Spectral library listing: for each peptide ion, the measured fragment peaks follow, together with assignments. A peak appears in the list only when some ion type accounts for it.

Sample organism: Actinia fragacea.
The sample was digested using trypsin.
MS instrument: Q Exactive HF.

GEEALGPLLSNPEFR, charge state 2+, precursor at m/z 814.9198
102.055	7	E immonium
120.080	20	F immonium
143.118	7	int LG-CO
155.081	5	int GP
159.076	15	a2
171.112	9	int LG
175.118	26	y1
183.113	5	int LS-H2O
183.148	10	int PL-CO
187.070	43	b2
201.086	14	int EA
201.122	6	int LS
211.143	7	int PL
242.149	6	int ALG
268.164	8	int LGP
316.112	29	b3
322.186	6	y2
339.201	8	int ALGP
369.139	7	b4-H2O
387.149	25	b4
548.281	18	y4
565.301	5	y10++
662.320	7	y5
749.353	36	y6
862.434	19	y7
975.522	5	y8
1072.572	71	y9
1129.594	100	y10
1242.682	16	y11
1313.716	6	y12
Conf.: confident, 99%

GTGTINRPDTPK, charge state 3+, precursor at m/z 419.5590
129.102	100	y1-H2O
130.086	25	y1-NH3
131.081	62	a2
141.065	20	b2-H2O
147.112	49	y1
159.076	45	b2
226.154	23	y2-H2O
244.164	60	y2
345.211	19	y3
413.551	10	parent-H2O+++
414.219	35	y7++
470.761	19	y8++
521.282	12	y9++
540.789	26	y10-H2O++
549.795	53	y10++
557.289	9	y5
827.432	16	y7
Conf.: confident, 99%

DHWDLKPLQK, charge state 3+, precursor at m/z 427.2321
101.071	6	Q immonium
110.071	6	H immonium
129.102	100	y1-H2O
130.086	8	y1-NH3
147.112	12	y1
159.091	5	W immonium
183.148	8	int PL-CO
211.143	6	int PL
225.097	7	a2
235.082	3	b2-H2O
242.148	3	int LQ
242.185	5	int LK
243.156	9	y4++
253.092	44	b2
257.159	6	y2-H2O
258.143	11	y2-NH3
274.117	2	int WD-CO
275.170	10	y2
302.112	3	int WD
339.201	10	int PLQ
357.210	4	int DLK
363.746	2	y6++
388.253	6	y3
421.160	3	b3-H2O
439.170	12	b3
485.305	37	y4
536.185	8	b4-H2O
554.196	32	b4
613.400	3	y5
639.283	3	a5
667.279	7	b5
Conf.: confident, 99%

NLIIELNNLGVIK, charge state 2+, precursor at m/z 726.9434
102.055	12	E immonium
129.102	15	y1-H2O
147.112	15	y1
200.139	92	a2
228.133	100	b2
260.196	11	y2
323.206	10	b3-H2O
324.190	10	b3-NH3
341.217	64	b3
416.284	11	y4
757.445	15	y7
870.535	16	y8
999.574	35	y9
1112.660	60	y10
1225.741	18	y11
Conf.: confident, 99%

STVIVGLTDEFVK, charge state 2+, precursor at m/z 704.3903
120.080	5	F immonium
129.102	4	y1-H2O
130.086	5	y1-NH3
147.112	9	y1
161.091	4	a2
171.076	16	b2-H2O
185.164	22	int VI-CO
189.086	18	b2
201.122	5	int TV
213.159	16	int VI
245.076	5	int DE
246.180	6	y2
270.143	100	b3-H2O
270.179	3	int IVG
288.154	66	b3
346.121	4	int TDE
373.242	11	a4
383.227	7	b4-H2O
392.144	5	int DEF
393.247	13	y3
401.238	33	b4
482.294	4	b5-H2O
493.189	5	int TDEF
522.289	15	y4
637.315	9	y5
738.362	22	y6
851.446	14	y7
908.467	95	y8
989.522	3	y9-H2O
1007.535	76	y9
1120.620	31	y10
1219.688	6	y11
Conf.: confident, 99%

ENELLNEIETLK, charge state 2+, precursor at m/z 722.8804
102.055	51	a1
129.102	19	y1-H2O
130.086	12	y1-NH3
147.112	24	y1
197.127	25	int TL-H2O
215.138	21	int TL
226.081	43	b2-H2O
243.132	22	int EL
244.091	51	b2
355.122	69	b3-H2O
357.175	27	int NEL
361.242	23	y3
373.134	31	b3
468.206	21	b4-H2O
486.218	13	b4
490.285	26	y4
581.286	12	b5-H2O
603.365	15	y5
732.407	16	y6
829.424	15	y7-NH3
846.455	100	y7
959.534	87	y8
1072.624	27	y9
1201.655	16	y10
Conf.: confident, 99%